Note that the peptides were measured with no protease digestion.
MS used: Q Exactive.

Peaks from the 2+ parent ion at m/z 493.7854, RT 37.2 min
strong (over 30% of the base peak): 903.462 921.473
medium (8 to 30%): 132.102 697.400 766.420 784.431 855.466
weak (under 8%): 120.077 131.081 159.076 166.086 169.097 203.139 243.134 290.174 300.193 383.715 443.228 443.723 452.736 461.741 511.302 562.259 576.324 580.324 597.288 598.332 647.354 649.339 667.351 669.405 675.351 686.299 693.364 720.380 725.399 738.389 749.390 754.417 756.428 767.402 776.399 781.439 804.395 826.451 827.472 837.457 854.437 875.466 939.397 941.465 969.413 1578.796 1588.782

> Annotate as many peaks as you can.
132.102: y1
203.139: y2
290.174: y3
511.302: b5
598.332: b6
697.400: b7
784.431: b8
855.466: b9
580.324: b6-H2O
766.420: b8-H2O
767.402: b8-NH3
383.715: b8-H2O++
837.457: b9-H2O
669.405: a7
827.472: a9
300.193: int. ISV

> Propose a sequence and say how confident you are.
1. GPRSISVSAL	very strong

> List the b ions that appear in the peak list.
b5, b6, b7, b8 and b9.

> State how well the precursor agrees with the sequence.
+0.6 ppm, based on a calculated m/z of 493.7851.

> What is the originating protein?
Kinase suppressor of Ras 1 (KSR1, Q8IVT5), residues 224 to 233.